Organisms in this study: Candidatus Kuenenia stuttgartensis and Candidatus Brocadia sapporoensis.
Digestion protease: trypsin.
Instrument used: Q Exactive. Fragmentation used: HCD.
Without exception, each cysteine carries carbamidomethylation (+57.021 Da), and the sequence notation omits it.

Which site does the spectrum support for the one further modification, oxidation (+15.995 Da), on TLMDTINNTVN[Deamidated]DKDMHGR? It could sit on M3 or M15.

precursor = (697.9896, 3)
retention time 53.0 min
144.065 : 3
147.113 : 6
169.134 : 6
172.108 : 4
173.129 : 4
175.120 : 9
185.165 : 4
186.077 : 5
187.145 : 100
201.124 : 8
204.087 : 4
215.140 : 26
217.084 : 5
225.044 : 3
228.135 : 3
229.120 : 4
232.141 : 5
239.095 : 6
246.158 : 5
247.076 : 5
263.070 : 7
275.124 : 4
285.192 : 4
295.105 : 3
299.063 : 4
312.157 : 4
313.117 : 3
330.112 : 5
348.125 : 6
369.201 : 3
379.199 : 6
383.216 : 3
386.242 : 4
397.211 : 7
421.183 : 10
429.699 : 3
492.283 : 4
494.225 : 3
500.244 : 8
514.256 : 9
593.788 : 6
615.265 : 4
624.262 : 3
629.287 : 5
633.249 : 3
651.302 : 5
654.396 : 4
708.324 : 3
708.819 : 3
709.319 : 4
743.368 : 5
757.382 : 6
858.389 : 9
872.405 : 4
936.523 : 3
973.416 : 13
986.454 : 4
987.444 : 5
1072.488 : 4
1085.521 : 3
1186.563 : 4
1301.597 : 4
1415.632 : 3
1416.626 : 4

Compatible with y4 at 500.244, y7 at 858.389 and y8 at 973.416: M3. Not compatible: M15. Localized to M3: TLM[Oxidation]DTINNTVN[Deamidated]DKDMHGR.

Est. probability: 99%
Annotation:
ion	m/z
int. TV-CO	173.129
y1	175.120
a2	187.145
int. TV	201.124
b2	215.140
int. DT	217.084
int. IN	228.135
y2	232.141
int. DM	247.076
int. M[Oxidation]D	263.070
y3	369.201
y7-NH3 2+	421.183
y7 2+	429.699
y4	500.244
b5-CH4SO	514.256
y5	615.265
y6	743.368
y7	858.389
y8	973.416
y17-NH3 2+	987.444
y9	1072.488